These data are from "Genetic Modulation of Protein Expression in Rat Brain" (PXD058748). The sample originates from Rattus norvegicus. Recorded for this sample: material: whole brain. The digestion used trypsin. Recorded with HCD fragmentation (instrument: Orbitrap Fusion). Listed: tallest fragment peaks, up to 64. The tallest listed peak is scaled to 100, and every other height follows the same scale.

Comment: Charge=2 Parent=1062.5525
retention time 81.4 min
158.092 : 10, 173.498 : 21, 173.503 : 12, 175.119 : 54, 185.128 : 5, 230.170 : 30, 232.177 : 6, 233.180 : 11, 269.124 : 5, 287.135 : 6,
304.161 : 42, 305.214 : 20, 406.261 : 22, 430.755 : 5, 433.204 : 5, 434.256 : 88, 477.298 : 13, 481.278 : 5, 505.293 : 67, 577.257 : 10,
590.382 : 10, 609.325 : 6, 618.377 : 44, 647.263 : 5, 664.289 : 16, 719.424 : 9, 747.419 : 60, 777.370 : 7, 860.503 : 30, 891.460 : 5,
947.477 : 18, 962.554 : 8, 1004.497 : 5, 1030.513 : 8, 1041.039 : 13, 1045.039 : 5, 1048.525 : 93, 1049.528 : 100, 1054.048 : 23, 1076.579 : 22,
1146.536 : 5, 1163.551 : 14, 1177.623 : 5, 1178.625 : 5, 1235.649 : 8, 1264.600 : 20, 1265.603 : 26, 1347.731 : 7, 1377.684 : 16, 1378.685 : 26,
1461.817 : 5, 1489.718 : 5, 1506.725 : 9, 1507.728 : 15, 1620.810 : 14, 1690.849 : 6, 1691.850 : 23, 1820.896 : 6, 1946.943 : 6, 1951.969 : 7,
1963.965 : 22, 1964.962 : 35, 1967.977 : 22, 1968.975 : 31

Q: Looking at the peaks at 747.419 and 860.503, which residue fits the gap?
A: The observed gap, 113.084, agrees with the residue mass of leucine or isoleucine (L/I), 113.084.

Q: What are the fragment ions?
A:
y10 M+1 1049.528
y10 1048.525
b1 434.256
b2 505.293
b4 747.419
y1 175.119
b3 618.377
y2 304.161
b5 860.503
y13 M+1 1378.685
y12 M+1 1265.603
b7 1076.579
a1 406.261
cleaved tag 305.214
y12 1264.600
y9 947.477
y6 664.289
y13 1377.684
y14 M+1 1507.728
y11 1163.551
a2 477.298
y5 577.257
a3 590.382
y1-NH3 158.092
y14 1506.725
a4 719.424
y10-H2O 1030.513
y7 777.370
b10 1347.731
y16 1690.849
y2-NH3 287.135
y6-NH3 647.263
y11-NH3 1146.536
b8 M+1 1178.625
int(AL) 185.128
y3 433.204
b8 1177.623

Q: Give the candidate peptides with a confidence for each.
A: [TMTpro]-EALELTDTGLLSGSEER (prob. 0.99)

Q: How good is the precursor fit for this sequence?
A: Taking 1062.5532 as the calculated m/z, the error equals -0.7 ppm.